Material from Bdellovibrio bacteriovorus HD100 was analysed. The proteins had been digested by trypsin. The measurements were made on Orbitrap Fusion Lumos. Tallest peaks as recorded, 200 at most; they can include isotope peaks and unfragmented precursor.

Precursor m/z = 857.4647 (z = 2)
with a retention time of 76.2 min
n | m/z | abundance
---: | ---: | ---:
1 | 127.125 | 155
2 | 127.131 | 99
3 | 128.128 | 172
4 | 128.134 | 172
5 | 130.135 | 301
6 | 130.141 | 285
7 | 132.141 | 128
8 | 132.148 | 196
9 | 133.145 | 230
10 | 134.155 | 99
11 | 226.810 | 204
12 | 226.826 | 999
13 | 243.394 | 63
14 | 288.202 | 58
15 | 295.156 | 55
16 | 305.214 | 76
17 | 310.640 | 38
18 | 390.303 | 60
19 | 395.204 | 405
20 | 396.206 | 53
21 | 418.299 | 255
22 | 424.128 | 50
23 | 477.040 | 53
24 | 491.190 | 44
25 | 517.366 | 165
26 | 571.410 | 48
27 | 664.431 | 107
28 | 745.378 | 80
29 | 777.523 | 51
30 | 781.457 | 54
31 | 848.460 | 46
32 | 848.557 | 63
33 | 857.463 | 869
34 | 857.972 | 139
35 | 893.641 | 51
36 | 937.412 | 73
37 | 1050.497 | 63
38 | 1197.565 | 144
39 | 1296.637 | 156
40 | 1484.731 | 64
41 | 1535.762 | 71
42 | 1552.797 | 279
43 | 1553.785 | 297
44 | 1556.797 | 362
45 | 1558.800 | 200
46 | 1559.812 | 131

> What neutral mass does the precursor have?
1712.915 Da, from (m/z − 1.00728) × 2.

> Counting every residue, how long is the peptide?
The peptide has 12 residues.

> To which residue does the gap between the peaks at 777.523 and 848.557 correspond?
Taking the difference yields 71.034, in agreement with alanine (A), residue mass 71.037.

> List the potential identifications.
[+304.2071]-LVFLAQNNDGYR (high, 99%)

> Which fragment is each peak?
395.204	y3 +GYR
937.412	y8
1050.497	y9 +L
1197.565	y10 +F
1296.637	y11 +V
418.299	b1 +[+304.2071]-L
517.366	b2 +V
664.431	b3 +F
777.523	b4 +L
848.557	b5 +A
390.303	a1
848.460	p-H2O^2
857.463	p^2
305.214	tag ion
127.125	reporter ion
127.131	reporter ion
128.128	reporter ion
128.134	reporter ion
130.135	reporter ion
130.141	reporter ion
132.141	reporter ion
132.148	reporter ion
133.145	reporter ion
134.155	reporter ion
396.206	y3 M+1
857.972	p^2 M+1

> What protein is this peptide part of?
DNA polymerase III subunit alpha (dnaE, Q6MLD4), residues 91 to 102.

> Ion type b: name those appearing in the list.
b1, b2, b3, b4 and b5.

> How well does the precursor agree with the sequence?
Since the calculated m/z is 857.4658, the error works out to -1.3 ppm.